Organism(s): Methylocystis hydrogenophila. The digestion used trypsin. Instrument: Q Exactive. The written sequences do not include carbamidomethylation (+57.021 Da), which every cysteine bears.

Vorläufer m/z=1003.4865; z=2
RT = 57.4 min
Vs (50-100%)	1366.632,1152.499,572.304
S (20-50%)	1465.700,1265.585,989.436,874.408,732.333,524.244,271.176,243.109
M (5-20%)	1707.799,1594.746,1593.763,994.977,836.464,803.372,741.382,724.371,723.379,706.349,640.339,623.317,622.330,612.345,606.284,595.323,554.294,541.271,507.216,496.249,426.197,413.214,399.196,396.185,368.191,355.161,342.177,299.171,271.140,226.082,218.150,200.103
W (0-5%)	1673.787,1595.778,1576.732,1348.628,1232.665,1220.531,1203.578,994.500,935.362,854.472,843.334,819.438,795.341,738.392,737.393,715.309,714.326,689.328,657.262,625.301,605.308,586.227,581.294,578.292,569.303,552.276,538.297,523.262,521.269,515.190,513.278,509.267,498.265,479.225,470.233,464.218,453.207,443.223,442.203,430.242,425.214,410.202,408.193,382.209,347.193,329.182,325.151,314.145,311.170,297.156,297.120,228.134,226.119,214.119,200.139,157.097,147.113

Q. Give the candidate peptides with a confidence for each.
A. AAGVNQVTIYDAACPQEAK
Posterior probability: 99%

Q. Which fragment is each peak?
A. 147.113 is y1 | 218.150 is y2 | 347.193 is y3 | 572.304 is y5 | 732.333 is y6 | 803.372 is y7 | 874.408 is y8 | 989.436 is y9 | 1152.499 is y10 | 1265.585 is y11 | 1366.632 is y12 | 1465.700 is y13 | 1593.763 is y14 | 1707.799 is y15 | 200.103 is b3 | 299.171 is b4 | 413.214 is b5 | 541.271 is b6 | 640.339 is b7 | 741.382 is b8 | 854.472 is b9 | 200.139 is y2-H2O | 329.182 is y3-H2O | 554.294 is y5-H2O | 714.326 is y6-H2O | 715.309 is y6-NH3 | 1348.628 is y12-H2O | 1576.732 is y14-NH3 | 396.185 is b5-NH3 | 523.262 is b6-H2O | 524.244 is b6-NH3 | 622.330 is b7-H2O | 623.317 is b7-NH3 | 723.379 is b8-H2O | 836.464 is b9-H2O | 271.176 is a4 | 513.278 is a6 | 612.345 is a7 | 994.977 is precursor-NH3++ | 157.097 is int(GV) | 214.119 is int(VN) | 226.119 is int(PQ) | 228.134 is int(QV) | 243.109 is int(NQ) | 271.140 is int(GVN) | 342.177 is int(VNQ) | 355.161 is int(PQE) | 399.196 is int(GVNQ) | 426.197 is int(PQEA) | 443.223 is int(NQVT) | 515.190 is int(CPQE)

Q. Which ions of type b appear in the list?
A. b3, b4, b5, b6, b7, b8 and b9.

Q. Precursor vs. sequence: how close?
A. The theoretical value, m/z 1003.4860, yields a relative error of +0.5 ppm.

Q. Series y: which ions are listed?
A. y1, y2, y3, y5, y6, y7, y8, y9, y10, y11, y12, y13, y14 and y15.